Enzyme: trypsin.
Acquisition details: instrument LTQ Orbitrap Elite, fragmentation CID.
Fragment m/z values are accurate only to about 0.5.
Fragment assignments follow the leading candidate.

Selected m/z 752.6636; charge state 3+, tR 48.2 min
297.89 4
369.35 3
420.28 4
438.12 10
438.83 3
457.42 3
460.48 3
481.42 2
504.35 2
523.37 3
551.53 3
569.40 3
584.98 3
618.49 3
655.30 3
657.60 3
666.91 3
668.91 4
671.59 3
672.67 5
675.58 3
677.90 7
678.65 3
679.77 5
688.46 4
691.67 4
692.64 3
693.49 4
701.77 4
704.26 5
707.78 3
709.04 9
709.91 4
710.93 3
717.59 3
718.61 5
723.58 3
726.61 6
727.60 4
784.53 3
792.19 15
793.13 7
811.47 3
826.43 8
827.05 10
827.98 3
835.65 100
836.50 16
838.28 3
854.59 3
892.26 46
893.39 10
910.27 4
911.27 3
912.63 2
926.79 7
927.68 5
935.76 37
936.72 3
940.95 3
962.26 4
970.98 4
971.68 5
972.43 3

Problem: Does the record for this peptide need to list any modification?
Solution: No reportable modification.

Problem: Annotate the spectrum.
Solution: y14^2 (792.19), y15^2 +S (835.65), y16^2 +I (892.26), y17^2 +S (935.76), y15-H2O^2 (826.43)

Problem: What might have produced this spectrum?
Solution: EGEASISNNGEQEGHQETSPR
Assignment confidence: 0.99

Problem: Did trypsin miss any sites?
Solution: None present.

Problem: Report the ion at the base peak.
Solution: m/z 835.65 is labelled y15^2, which refers to the last 15 residues (SNNGEQEGHQETSPR), charge 2+.